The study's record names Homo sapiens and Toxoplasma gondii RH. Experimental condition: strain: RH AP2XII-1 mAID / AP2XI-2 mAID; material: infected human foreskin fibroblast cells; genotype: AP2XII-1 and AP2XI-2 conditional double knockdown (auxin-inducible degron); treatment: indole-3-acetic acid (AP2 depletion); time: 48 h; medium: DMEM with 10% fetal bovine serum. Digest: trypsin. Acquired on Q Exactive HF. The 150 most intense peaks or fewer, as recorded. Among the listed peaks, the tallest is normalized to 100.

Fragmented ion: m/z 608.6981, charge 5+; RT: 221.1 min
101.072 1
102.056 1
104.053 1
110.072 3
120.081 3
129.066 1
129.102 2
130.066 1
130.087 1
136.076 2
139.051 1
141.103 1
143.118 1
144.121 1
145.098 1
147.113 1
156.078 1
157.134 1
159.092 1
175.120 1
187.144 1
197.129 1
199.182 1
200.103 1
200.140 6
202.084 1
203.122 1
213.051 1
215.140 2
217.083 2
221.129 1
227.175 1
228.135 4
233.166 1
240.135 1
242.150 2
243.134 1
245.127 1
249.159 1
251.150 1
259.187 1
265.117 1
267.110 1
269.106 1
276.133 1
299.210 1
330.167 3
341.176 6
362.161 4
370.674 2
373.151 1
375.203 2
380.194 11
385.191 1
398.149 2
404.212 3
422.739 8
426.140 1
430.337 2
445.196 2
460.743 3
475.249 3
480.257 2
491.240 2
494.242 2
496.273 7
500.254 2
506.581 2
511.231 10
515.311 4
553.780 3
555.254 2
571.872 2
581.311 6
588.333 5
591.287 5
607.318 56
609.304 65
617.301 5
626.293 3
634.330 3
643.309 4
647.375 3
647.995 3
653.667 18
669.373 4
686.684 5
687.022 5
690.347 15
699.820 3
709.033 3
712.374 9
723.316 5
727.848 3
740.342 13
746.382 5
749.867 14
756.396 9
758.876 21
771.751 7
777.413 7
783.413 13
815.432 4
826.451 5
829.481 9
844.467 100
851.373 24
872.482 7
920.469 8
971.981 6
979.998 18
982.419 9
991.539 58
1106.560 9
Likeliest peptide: LEHMPDQMVSELLHTTAWHNNTLGHK
Assignment confidence: near certain
Mods: none | Elemental formula: C132H203N39O40S2 | Precursor mass error: +1.7 ppm | Bond coverage: 14 of 25 | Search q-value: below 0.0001 | Protein match: Mitochondrial-processing peptidase alpha subunit, putative (BN1205_046660, B9PUJ6) | Residues: 258-283 | Residues the ladder does not order: L1-E2, P5-D6, S10-L13, T15-A17, N21-H25
Interpreted peaks: 101.072 (Imm-Q); 102.056 (Imm-E); 104.053 (Imm-M); 110.072 (Imm-H); 129.102 (y(1)-H2O); 130.087 (y(1)-NH3); 147.113 (y(1)); 159.092 (Imm-W); 215.140 (a(2)); 243.134 (b(2)); 330.167 (SEL internal); 362.161 (b(6)^2); 380.194 (b(3)); 398.149 (EHM internal); 460.743 (y(8)^2); 511.231 (b(4)); 553.780 (y(9)^2); 653.667 (y(17)^3); 669.373 (y(6)); 686.684 (y(18)^3); 687.022 (y(18)^3 isotope); 690.347 (y(12)^2); 723.316 (b(6)); 749.867 (y(13)-H2O^2); 758.876 (y(13)^2); 783.413 (y(7)); 851.373 (b(7)); 920.469 (y(8)); 979.998 (y(17)^2); 982.419 (b(8)); 1106.560 (y(9))